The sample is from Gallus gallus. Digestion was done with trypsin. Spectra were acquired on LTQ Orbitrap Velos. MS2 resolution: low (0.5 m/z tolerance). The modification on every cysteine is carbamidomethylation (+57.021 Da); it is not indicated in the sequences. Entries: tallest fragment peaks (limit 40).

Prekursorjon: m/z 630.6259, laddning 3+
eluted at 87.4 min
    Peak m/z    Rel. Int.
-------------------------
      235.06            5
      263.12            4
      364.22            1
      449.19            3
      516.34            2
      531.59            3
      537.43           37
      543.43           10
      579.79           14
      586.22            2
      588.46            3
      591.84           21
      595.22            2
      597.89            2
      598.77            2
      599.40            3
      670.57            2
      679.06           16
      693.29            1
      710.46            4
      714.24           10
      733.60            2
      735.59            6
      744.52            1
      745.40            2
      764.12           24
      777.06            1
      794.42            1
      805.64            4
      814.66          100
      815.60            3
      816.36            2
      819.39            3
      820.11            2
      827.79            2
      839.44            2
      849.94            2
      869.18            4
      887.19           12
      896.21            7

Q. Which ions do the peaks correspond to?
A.
mz,ion
235.06,a(2)
263.12,b(2)
516.34,b(5)-H2O
537.43,y(12)-H2O+++
543.43,y(12)+++
586.22,y(4)-H2O
591.84,y(13)-H2O+++
679.06,y(9)++
735.59,y(10)++
764.12,y(11)++
814.66,y(12)++
887.19,y(13)-H2O++

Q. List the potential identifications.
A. VYTGLCNWYEKWDR
How sure: confident
Also possible: none